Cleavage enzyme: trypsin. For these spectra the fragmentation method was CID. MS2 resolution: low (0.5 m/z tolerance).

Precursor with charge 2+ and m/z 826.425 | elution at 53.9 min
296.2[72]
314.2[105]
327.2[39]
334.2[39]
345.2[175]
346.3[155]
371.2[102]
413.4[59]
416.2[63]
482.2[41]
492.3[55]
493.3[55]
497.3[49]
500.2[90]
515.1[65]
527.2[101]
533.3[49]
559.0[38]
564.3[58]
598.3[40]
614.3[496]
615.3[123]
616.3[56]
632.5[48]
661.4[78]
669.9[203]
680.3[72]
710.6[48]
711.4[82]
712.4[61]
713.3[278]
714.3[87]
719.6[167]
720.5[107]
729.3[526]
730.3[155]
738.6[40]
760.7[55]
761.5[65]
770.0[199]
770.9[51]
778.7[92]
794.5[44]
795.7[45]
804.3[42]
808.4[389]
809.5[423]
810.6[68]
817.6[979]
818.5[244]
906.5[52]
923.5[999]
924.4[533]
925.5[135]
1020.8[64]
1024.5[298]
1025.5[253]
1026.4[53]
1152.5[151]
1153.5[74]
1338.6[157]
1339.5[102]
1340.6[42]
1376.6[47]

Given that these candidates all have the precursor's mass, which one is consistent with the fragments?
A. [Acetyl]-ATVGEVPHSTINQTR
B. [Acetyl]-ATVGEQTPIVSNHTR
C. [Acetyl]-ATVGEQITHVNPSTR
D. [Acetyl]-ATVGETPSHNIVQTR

Best fit: B
Looking at matched b and y ions, we get 10 for A, 16 for B, 11 for C and 11 for D.

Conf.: firm, 99%
Fragment ions:
ion	m/z
b3-H2O	296.2
b3	314.2
b4	371.2
b5-H2O	482.2
b5	500.2
y4	527.2
y5	614.3
y5 isotope	615.3
y12 2+	669.9
y6	713.3
y6 isotope	714.3
y13 2+	719.6
b7	729.3
b7 isotope	730.3
y14 2+	770.0
b8-H2O or y7-H2O	808.4
precursor-H2O 2+	817.6
y8-NH3	906.5
y8	923.5
y8 isotope	924.4
y9	1024.5
y10	1152.5
y10 isotope	1153.5
y12	1338.6
y12 isotope	1339.5
b13	1376.6